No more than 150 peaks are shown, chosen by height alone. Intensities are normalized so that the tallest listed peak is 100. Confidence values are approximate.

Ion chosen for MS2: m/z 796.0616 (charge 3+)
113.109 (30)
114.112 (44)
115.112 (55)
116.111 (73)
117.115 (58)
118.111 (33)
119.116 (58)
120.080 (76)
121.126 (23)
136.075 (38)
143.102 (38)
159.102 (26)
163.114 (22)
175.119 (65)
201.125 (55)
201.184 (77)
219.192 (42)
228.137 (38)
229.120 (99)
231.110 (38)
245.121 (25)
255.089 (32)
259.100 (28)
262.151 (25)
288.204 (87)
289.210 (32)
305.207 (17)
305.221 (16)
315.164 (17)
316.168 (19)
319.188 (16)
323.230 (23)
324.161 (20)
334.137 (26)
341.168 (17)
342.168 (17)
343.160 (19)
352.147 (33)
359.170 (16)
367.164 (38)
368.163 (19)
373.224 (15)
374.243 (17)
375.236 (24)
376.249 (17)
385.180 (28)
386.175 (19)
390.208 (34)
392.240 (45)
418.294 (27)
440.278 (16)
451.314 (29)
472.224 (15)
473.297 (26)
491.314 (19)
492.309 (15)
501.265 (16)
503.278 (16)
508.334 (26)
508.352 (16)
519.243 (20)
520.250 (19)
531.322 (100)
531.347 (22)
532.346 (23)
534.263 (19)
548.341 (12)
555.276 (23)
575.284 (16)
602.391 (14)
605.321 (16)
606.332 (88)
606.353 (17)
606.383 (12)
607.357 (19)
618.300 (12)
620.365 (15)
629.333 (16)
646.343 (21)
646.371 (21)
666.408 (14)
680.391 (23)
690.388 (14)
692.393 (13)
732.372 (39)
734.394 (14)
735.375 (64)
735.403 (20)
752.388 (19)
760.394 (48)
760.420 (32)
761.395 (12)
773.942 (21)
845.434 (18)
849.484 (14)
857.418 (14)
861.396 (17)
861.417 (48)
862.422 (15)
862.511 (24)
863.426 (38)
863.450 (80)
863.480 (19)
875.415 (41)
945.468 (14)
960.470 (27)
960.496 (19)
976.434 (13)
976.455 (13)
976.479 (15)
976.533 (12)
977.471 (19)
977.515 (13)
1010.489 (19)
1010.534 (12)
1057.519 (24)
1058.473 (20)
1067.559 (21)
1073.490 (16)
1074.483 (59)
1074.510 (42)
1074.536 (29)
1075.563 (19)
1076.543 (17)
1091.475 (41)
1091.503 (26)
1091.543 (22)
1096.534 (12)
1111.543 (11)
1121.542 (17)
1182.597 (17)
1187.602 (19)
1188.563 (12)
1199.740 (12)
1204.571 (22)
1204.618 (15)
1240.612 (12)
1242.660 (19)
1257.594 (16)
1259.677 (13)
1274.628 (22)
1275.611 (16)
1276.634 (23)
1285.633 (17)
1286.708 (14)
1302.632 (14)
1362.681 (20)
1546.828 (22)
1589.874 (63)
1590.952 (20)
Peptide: [iTRAQ8plex]-SVDEQFTALDTN[Deamidated]NDGVLSR (95%)
Molecular formula: C93[13C]7H160N27[15N]O39
Mass error: +1.1 ppm
Matched intensity: 32%
What each peak is: 531.322 [y5], 606.332 [b3], 863.450 [b5], 116.111 [reporter ion], 175.119 [y1], 735.375 [b4], 1074.483 [y10-NH3], 119.116 [reporter ion], 117.115 [reporter ion], 115.112 [reporter ion], 760.394 [y7], 392.240 [b1], 114.112 [reporter ion], 875.415 [y8], 118.111 [reporter ion], 113.109 [reporter ion], 1091.503 [y10], 473.297 [b2-H2O], 262.151 [y2], 245.121 [y2-NH3], 375.236 [y3], 1204.571 [y11], 646.343 [y6], 1010.489 [b6], 491.314 [b2], 845.434 [b5-H2O], 1182.597 [b8], 315.164 [y6-NH3++], 629.333 [y6-NH3], 1073.490 [y10-H2O], 1275.611 [y12], 1257.594 [y12-H2O], 976.479 [y9], 857.418 [y8-H2O], 761.395 [y7 13C], 1111.543 [b7]

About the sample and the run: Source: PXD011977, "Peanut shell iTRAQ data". This sample is of Arachis hypogaea origin. Recorded for this sample: run type: fraction series; material: shell; extract: high-pH reversed-phase peptide fraction; itraq channels: mixed treatment conditions. Digestion of the proteins employed trypsin. Instrument of acquisition: TripleTOF 5600.